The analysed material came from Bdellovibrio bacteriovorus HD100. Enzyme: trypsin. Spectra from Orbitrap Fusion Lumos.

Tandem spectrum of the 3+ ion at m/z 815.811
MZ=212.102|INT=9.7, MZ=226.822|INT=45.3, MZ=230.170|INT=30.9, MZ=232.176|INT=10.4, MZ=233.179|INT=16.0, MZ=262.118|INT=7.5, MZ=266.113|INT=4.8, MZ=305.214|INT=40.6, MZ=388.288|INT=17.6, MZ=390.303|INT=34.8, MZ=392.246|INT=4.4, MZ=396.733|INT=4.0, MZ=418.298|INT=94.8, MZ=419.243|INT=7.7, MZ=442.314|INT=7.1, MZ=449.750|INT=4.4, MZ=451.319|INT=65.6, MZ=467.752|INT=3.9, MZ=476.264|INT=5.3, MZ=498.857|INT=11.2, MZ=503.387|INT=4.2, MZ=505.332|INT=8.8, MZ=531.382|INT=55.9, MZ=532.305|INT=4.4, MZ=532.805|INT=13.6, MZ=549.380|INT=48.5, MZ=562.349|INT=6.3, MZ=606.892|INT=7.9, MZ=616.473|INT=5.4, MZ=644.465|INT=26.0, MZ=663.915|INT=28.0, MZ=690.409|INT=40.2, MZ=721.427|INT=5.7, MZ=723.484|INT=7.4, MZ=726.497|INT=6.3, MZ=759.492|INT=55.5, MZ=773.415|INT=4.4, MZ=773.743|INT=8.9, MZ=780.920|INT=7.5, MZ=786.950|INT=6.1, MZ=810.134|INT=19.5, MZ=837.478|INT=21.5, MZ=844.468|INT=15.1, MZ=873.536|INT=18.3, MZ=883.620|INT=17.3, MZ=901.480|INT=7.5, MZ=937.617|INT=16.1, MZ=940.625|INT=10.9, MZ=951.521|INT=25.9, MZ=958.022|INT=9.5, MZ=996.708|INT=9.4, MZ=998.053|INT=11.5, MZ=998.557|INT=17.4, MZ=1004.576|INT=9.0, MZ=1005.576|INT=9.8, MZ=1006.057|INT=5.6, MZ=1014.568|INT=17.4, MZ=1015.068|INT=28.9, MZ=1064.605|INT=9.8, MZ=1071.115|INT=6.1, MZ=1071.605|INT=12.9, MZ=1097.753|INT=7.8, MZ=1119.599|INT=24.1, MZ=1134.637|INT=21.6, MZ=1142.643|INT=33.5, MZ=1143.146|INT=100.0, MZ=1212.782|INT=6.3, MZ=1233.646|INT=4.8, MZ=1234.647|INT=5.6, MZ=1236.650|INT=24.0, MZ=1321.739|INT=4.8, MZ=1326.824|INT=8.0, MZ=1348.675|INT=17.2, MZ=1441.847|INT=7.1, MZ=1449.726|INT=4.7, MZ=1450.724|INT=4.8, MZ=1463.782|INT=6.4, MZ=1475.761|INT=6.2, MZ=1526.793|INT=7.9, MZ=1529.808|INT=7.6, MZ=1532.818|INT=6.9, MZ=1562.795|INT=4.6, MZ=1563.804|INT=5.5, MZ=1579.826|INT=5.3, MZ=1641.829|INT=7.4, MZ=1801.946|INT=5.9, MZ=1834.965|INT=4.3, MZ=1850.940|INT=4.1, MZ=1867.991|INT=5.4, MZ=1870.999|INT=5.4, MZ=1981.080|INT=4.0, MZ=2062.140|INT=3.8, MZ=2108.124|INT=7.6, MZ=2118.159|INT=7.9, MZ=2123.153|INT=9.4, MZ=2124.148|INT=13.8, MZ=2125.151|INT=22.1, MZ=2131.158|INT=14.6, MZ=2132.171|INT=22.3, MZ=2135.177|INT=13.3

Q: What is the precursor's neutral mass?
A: It is 2444.411 Da, since (m/z − 1.00728) × 3 gives that value.

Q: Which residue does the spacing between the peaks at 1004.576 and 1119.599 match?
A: The gap is 115.023, which matches aspartate (D), residue mass 115.027.

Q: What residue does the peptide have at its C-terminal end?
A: Lysine, i.e. K.

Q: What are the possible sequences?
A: (+304.21)-ILLDNMDNDTLK(+304.21)K(+304.21) (99%)

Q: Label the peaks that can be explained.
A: y1 451.32, y2 883.62, y2 2+ 442.31, y3 996.71, y3 2+ 498.86, y4 1097.75, y4 2+ 549.38, y5 1212.78, y5 2+ 606.89, y6 1326.82, y6 2+ 663.92, y7 1441.85, y7 2+ 721.43, y8 2+ 786.95, y10 1801.95, y10 2+ 901.48, y11 2+ 958.02, y12 2+ 1014.57, b1 418.30, b2 531.38, b3 644.47, b4 759.49, b5 873.54, b6 1004.58, b7 1119.60, b8 1233.65, b9 1348.68, b10 1449.73, b11 1562.80, b12 2+ 998.05, y12-NH3 2+ 1006.06, a1 390.30, a2 503.39, a3 616.47, prec-NH3 3+ 810.13, cleaved tag 305.21, b12 2+ isotope 998.56, b6 isotope 1005.58, y12 2+ isotope 1015.07, b8 isotope 1234.65, b10 isotope 1450.72, b11 isotope 1563.80

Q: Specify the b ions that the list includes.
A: b1, b2, b3, b4, b5, b6, b7, b8, b9, b10, b11 and b12.

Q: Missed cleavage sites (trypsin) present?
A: Count: 1. Location: after K12.

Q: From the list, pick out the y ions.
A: y1, y2, y3, y4, y5, y6, y7, y8, y10, y11 and y12.